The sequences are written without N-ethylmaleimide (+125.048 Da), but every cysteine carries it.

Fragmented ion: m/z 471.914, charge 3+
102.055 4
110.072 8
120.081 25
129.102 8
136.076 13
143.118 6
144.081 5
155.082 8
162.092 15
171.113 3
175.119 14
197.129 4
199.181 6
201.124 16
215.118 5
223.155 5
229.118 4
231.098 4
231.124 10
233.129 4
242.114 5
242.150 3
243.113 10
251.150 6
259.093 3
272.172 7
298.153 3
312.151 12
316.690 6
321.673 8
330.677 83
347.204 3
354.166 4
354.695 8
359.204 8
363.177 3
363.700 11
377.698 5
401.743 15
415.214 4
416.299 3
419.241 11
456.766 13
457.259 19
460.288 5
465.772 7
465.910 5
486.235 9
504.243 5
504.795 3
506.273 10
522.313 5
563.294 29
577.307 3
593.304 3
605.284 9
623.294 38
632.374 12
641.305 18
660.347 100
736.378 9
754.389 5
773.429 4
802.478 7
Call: [+42.0106]-FADKHIPGSPFR 90%
Modified residues: acetylation on the N-terminus | Monoisotopic mass: 1412.7201 Da | Explained intensity: 64% | From protein: Filamin-A (cher, Q9VEN1) | Species: Drosophila melanogaster | Measured neutral mass: 1412.720 Da | Residues whose order the peaks leave open: F1-A2, D3-K4, P10-F11
Interpreted peaks:
660.35  y_6
330.68  y_6^2
623.29  b_5-18
563.29  y_5
120.08  imm F
641.31  b_5
162.09  a_1
175.12  y_1
312.15  b_5-18^2
419.24  y_3
506.27  y_4
243.11  b_2-18
486.24  b_4-18
736.38  b_6-18
155.08  internal PG
110.07  imm H
321.67  y_6-18^2
251.15  internal HI
754.39  b_6
465.91  prec-18^3
223.16  internal HI-28
377.70  b_6^2
242.11  internal PGS
504.24  b_4
233.13  a_2
773.43  y_7
577.31  y_10^2

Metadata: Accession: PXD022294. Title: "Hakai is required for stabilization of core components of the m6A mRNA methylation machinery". Sample organism: Drosophila melanogaster. Protein cleavage by trypsin. The instrument in this experiment was Q Exactive Plus; ions were fragmented by HCD.